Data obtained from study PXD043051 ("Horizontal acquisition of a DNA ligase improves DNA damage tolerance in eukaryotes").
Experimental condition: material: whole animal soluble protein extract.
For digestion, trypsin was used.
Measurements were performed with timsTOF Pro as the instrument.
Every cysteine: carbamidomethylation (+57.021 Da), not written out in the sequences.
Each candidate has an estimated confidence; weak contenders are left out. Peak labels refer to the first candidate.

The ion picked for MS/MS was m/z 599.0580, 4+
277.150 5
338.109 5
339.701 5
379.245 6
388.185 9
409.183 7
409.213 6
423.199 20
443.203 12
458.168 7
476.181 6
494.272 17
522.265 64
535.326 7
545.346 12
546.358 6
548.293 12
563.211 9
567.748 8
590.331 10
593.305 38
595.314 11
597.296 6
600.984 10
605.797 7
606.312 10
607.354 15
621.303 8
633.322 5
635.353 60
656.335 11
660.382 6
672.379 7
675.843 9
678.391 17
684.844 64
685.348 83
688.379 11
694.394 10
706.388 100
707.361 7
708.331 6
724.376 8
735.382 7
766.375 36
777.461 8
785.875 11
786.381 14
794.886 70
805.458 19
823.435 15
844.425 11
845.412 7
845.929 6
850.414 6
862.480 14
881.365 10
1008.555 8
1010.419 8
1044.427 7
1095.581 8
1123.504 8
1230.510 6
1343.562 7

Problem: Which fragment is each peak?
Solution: y4 = 545.346, y6 +DY = 823.435, y8 +GK = 1008.555, y9 +S = 1095.581, y9++ = 548.293, y11++ +TD = 656.335, y12++ +G = 684.844, y13++ +Y = 766.375, y14++ +G = 794.886, y15++ +V = 844.425, b4 = 423.199, b5 +V = 522.265, b6 +L = 635.353, b7 +A = 706.388, b8 +V = 805.458, b9 +G = 862.480, y10-NH3++ = 597.296, y12-H2O++ = 675.843, y14-H2O++ = 785.875, y14-NH3++ = 786.381, b7-H2O = 688.379, a5 = 494.272, a6 = 607.354, a7 = 678.391, a8 = 777.461, internal DSGK = 388.185, internal DHGV = 409.183, y12++ isotope = 685.348

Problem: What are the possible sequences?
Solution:
* LDHGVLAVGYGTDSGKDYWLVK (99%)

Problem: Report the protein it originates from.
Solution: G-protein coupled receptors family 1 profile domain-containing protein (XAT740_LOCUS12859, A0A814GB74, Adineta ricciae), residues 278 to 299 (not unique: other genes encoding it, 4).

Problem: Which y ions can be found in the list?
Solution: y4, y6, y8, y9, y11, y12, y13, y14 and y15.

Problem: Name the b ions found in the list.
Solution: b4, b5, b6, b7, b8 and b9.